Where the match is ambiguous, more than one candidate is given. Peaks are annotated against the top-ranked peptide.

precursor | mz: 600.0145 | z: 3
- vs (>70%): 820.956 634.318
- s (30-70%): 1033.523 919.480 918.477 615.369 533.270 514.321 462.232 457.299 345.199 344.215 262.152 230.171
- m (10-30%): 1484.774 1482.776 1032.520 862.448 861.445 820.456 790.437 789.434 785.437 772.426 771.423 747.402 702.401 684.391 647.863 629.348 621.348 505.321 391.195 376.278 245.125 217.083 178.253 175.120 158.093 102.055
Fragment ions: {"E immonium": 102.055, "whole tag": 230.171, "b1": 345.199, "y1": 376.278, "y2": 505.321, "b3": 621.348}
Candidates:
#1 (tmt)-DIYAEK(tmt)DEK(tmt)	0.90
Molecular formula: C72[13C]12H135N14[15N]3O25 | Calculated mass: 1797.0129 Da | Precursor error: +4.9 ppm | Intensity explained: 13% | Backbone bonds with an ion: 4 of 8 | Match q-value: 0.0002 | Protein match: L-aspartate oxidase (Dhaf_0157, B8FZE2) | Stretches of unproven order: I2-Y3, A4-D7

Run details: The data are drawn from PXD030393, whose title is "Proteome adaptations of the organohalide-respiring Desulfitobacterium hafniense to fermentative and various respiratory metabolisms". The biological source of the sample is Desulfitobacterium hafniense DCB-2. Sample conditions: strain: DCB-2; material: cells; extract: OFF-Gel peptide fraction; fraction: 02. The protease here was trypsin. The peptide ions were fragmented by HCD; the mass spectrometer was Orbitrap Fusion Lumos.